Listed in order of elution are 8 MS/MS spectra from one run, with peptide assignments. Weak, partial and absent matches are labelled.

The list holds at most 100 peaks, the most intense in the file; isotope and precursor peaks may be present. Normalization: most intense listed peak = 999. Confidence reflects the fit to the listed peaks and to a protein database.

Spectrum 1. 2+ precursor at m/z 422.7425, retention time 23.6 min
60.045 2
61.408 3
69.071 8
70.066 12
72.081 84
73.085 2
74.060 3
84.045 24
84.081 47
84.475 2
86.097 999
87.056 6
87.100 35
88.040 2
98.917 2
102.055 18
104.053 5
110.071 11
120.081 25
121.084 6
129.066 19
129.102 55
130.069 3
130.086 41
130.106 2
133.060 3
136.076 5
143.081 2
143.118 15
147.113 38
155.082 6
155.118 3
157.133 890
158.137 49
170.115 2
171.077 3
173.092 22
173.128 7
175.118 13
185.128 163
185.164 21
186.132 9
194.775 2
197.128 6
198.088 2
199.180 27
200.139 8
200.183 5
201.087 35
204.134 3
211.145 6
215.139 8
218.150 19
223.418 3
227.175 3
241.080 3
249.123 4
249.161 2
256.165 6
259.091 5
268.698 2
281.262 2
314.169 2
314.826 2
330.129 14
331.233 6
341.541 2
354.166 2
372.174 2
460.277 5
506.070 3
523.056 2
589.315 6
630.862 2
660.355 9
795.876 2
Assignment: ALAEEIAK - strong
Backbone bonds with an ion: 6 of 7
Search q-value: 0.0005
Protein match: Ribose-phosphate pyrophosphokinase (prs, A0A0B6AMN9)
Protein's organism: Priestia megaterium
Precursor neutral mass: 843.470 Da
Labelled peaks:
y1: 147.11
y2: 218.15
y3: 331.23
y4: 460.28
y5: 589.32
y6: 660.36
b2: 185.13
b3: 256.17
y1-H2O: 129.10
y1-NH3: 130.09
y2-H2O: 200.14
a2: 157.13
internal AE-CO: 173.09
internal AE: 201.09
internal EE-H2O: 241.08
internal EE: 259.09
internal LAE: 314.17
internal AEE: 330.13
internal EEI-H2O: 354.17
internal EEI: 372.17
imm E-H2O: 84.05
imm K-NH3: 84.08
imm L/I: 86.10
imm E: 102.06
imm L/I M+1: 87.10
y1-H2O M+1: 130.11
a2 M+1: 158.14
b2 M+1: 186.13

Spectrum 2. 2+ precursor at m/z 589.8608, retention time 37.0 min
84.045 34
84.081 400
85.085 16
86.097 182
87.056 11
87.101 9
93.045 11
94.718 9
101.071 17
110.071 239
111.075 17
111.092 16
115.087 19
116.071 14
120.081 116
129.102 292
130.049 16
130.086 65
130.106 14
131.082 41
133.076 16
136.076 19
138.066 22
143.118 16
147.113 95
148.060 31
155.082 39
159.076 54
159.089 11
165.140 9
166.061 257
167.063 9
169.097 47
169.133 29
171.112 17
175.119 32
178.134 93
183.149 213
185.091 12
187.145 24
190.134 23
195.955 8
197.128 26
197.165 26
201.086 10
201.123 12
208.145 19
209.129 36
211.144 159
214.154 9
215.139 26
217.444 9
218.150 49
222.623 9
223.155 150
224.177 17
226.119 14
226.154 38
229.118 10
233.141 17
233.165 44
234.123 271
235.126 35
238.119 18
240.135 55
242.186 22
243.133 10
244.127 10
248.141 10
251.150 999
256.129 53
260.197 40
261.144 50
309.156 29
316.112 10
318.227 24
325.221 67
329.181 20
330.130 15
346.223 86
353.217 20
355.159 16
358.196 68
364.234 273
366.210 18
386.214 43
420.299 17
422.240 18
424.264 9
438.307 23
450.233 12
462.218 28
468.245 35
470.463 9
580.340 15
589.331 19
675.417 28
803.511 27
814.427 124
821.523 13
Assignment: no confident match
Precursor neutral mass: 1177.707 Da

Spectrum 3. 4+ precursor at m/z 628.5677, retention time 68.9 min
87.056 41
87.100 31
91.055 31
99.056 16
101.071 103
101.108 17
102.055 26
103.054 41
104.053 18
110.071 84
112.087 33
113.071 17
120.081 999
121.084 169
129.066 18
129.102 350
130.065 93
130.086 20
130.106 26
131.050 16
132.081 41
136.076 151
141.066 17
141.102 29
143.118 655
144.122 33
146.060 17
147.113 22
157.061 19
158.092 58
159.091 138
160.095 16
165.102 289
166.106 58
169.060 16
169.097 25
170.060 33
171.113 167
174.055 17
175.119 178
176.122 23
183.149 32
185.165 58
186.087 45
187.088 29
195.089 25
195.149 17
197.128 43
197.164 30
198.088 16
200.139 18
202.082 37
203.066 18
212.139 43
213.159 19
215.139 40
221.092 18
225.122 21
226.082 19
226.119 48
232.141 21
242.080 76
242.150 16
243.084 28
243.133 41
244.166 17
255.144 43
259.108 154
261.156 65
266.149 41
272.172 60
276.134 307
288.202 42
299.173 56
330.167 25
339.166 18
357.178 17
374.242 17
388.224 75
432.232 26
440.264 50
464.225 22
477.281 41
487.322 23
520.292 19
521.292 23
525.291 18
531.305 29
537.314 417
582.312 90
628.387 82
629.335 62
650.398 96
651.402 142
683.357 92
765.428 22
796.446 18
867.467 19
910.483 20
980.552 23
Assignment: AVSNFAHQNGYAVIENLTGHGVGR - strong
Backbone bonds with an ion: 9 of 23
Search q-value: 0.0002
Precursor neutral mass: 2510.242 Da
Labelled peaks:
y1: 175.12
y2: 232.14
y4: 388.22
y5: 525.29
y6: 582.31
y7: 683.36
y8: 796.45
y8³⁺: 266.15
y9: 910.48
b2: 171.11
y1-NH3: 158.09
a2: 143.12
internal IEN-H2O: 339.17
internal IEN: 357.18
imm N: 87.06
imm Q: 101.07
imm E: 102.06
imm H: 110.07
imm R-NH3: 112.09
imm F: 120.08
imm Y: 136.08
imm F M+1: 121.08
a2 M+1: 144.12
y1 M+1: 176.12

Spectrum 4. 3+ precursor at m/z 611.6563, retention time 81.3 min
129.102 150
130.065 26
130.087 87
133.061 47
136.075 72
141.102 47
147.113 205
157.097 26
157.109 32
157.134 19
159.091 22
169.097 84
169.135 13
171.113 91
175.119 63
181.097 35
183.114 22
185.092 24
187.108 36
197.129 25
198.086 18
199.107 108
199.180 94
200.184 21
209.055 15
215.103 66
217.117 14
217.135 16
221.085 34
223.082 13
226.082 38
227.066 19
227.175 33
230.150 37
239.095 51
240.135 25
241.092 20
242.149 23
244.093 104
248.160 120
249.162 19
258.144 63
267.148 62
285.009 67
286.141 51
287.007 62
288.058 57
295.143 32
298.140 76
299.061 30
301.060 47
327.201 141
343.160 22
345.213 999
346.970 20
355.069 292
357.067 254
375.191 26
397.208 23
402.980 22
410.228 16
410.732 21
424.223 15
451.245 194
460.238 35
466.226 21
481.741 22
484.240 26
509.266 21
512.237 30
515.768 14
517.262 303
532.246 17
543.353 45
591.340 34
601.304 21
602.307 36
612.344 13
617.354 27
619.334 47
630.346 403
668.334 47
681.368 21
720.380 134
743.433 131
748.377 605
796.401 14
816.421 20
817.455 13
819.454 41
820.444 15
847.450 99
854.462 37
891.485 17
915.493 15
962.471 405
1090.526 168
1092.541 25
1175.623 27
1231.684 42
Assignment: FFRPAEVDQLLGDPTK - very strong
Backbone bonds with an ion: 13 of 15
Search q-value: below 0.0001
Protein match: GDP-mannose 4,6-dehydratase (gmd, A0A0B6AW76)
Protein's organism: Priestia megaterium
Precursor neutral mass: 1831.947 Da
Labelled peaks:
y1: 147.11
y2: 248.16
y3: 345.21
y4: 460.24
y5: 517.26
y6: 630.35
y7: 743.43
b2: 295.14
b3: 451.25
b5: 619.33
b6: 748.38
b7: 847.45
b7²⁺: 424.22
b8: 962.47
b8²⁺: 481.74
b9: 1090.53
b10²⁺: 602.31
y1-H2O: 129.10
y1-NH3: 130.09
y2-H2O: 230.15
y3-H2O: 327.20
y8-NH3: 854.46
b3-H2O²⁺: 217.12
a2: 267.15
a5: 591.34
a6: 720.38
a7: 819.45
internal PA-CO: 141.10
internal PA: 169.10
internal LG: 171.11
internal PT-H2O: 181.10
internal VD-CO: 187.11
internal PT: 199.11
internal LL-CO: 199.18
internal VD: 215.10
internal LL: 227.18
internal QL: 242.15
internal DQ: 244.09
internal LGD: 286.14
internal PAE: 298.14
internal VDQ: 343.16
internal PAEV: 397.21
internal PAEVD: 512.24
internal LL-CO M+1: 200.18
y2 M+1: 249.16

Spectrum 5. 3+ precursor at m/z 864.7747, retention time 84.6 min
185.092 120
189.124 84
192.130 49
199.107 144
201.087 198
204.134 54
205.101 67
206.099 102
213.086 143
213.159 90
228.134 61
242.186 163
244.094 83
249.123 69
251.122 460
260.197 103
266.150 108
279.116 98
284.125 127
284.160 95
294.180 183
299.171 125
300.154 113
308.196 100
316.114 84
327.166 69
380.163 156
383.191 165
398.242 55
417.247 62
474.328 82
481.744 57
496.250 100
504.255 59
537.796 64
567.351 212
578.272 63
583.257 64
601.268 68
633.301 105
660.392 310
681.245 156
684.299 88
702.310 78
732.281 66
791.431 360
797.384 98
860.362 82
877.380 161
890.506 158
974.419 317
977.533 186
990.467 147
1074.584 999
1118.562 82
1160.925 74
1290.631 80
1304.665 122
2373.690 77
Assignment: IKTMNECGIQVAETPSVMGETLIK - strong
Backbone bonds with an ion: 10 of 23
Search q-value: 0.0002
Protein match: Succinate--CoA ligase [ADP-forming] subunit alpha (sucD, A0A0B6AQA9)
Protein's organism: Priestia megaterium
Precursor neutral mass: 2591.302 Da
Labelled peaks:
y2: 260.20
y4: 474.33
y6: 660.39
y7: 791.43
y8: 890.51
y9: 977.53
y10: 1074.58
y10²⁺: 537.80
y12: 1304.67
b2: 242.19
b9: 990.47
b8-NH3: 860.36
internal PSV-H2O: 266.15
internal PSV: 284.16
internal GIQ: 299.17
internal VAE: 300.15
internal GIQV: 398.24
internal PSVMGE: 601.27

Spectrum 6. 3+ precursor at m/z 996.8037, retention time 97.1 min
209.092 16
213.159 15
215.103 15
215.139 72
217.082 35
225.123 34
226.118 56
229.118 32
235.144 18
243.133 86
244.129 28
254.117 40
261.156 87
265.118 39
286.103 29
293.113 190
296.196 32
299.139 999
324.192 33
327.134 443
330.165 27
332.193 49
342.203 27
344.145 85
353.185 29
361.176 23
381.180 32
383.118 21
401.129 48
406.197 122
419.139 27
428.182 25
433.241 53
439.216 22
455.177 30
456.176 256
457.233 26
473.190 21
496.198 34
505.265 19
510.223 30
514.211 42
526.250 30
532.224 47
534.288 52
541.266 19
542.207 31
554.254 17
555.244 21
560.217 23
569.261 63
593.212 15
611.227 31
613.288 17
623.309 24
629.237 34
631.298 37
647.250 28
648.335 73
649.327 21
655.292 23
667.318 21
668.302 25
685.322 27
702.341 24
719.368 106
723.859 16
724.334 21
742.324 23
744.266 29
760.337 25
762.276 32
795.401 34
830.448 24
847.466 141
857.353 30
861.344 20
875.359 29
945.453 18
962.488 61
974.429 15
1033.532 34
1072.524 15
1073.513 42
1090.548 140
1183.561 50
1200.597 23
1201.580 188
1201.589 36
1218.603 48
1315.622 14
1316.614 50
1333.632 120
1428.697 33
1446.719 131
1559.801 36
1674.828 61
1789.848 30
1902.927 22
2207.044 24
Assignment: YYELVDSSELDDILDQGADKANTTANK - very strong
Backbone bonds with an ion: 20 of 26
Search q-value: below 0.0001
Protein match: Tryptophan--tRNA ligase (trpS, A0A0B6AJZ9)
Protein's organism: Priestia megaterium
Precursor neutral mass: 2987.389 Da
Labelled peaks:
y2: 261.16
y3: 332.19
y4: 433.24
y5: 534.29
y6: 648.34
y7: 719.37
y8: 847.47
y9: 962.49
y10: 1033.53
y11: 1090.55
y12: 1218.60
y13: 1333.63
y13²⁺: 667.32
y14: 1446.72
y14²⁺: 723.86
y15: 1559.80
y16: 1674.83
y17: 1789.85
y18: 1902.93
b2: 327.13
b3: 456.18
b4: 569.26
y2-NH3: 244.13
y6-NH3: 631.30
y7-NH3: 702.34
y11-NH3: 1073.51
y12-H2O: 1200.60
y12-NH3: 1201.58
y13-H2O: 1315.62
y13-NH3: 1316.61
y14-H2O: 1428.70
a2: 299.14
a3: 428.18
a4: 541.27
internal LV: 213.16
internal VD: 215.10
internal EL-CO: 215.14
internal SE: 217.08
internal EL-H2O: 225.12
internal LD: 229.12
internal EL: 243.13
internal YE-CO: 265.12
internal YE: 293.11
internal ELV-H2O: 324.19
internal SEL: 330.17
internal ELV: 342.20
internal LDD: 344.15
internal YEL: 406.20
internal DSSE: 419.14
internal ELDD: 473.19
internal YELV: 505.27

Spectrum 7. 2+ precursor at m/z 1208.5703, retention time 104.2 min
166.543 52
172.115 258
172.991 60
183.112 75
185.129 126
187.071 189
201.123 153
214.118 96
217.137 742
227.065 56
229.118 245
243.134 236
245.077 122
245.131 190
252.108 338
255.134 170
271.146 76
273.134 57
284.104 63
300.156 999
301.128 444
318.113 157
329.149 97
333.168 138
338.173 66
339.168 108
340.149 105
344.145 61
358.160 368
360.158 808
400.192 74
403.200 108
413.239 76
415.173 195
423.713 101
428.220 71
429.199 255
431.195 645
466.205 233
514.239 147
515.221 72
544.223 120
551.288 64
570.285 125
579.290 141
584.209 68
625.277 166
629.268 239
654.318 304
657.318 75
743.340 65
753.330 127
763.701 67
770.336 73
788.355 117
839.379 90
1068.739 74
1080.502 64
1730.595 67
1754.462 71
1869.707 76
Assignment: MIDALEDLEDVQQVYHNVDLG - strong
Backbone bonds with an ion: 5 of 20
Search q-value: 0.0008
Protein match: Probable transcriptional regulatory protein BG04_2472 (BG04_2472, A0A0B6AYK4)
Protein's organism: Priestia megaterium
Precursor neutral mass: 2415.126 Da
Labelled peaks:
y6: 654.32
b2: 245.13
b3: 360.16
b4: 431.20
b7: 788.36
b7-H2O: 770.34
a2: 217.14
a4: 403.20
internal IDA: 300.16
internal LED-H2O: 340.15
internal EDV: 344.15
internal LED: 358.16
internal IDAL: 413.24
internal YHN: 415.17
internal DALE: 429.20
internal HNVD: 466.21
internal VYHN: 514.24

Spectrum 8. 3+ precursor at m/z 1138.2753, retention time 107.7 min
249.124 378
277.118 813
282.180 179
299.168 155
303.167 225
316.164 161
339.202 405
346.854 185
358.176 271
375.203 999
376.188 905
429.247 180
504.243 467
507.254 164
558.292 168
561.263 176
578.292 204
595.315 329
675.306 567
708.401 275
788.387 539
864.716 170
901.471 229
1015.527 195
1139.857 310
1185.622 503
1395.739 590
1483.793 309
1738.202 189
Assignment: NLFEVVPQIANAIKETYSPIGLNILNNNGEK - strong
Backbone bonds with an ion: 10 of 30
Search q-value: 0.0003
Protein match: Protein hit (hit, A0A0B6A5T1)
Protein's organism: Priestia megaterium
Precursor neutral mass: 3411.804 Da
Labelled peaks:
y5: 561.26
y6: 675.31
y7: 788.39
y8: 901.47
y9: 1015.53
y11: 1185.62
y13: 1395.74
b3: 375.20
b4: 504.24
b27²⁺: 1483.79
b3-NH3: 358.18
internal FE-CO: 249.12
internal FE: 277.12
internal IAN: 299.17
internal PQI: 339.20
internal FEV: 376.19
internal PQIANA: 595.32

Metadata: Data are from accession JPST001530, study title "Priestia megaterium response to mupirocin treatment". Sample organism: Priestia megaterium NBRC 15308 = ATCC 14581. Experimental condition: strain: NBRC 15308 (ATCC 14581). The digestion used trypsin. MS used: Q Exactive.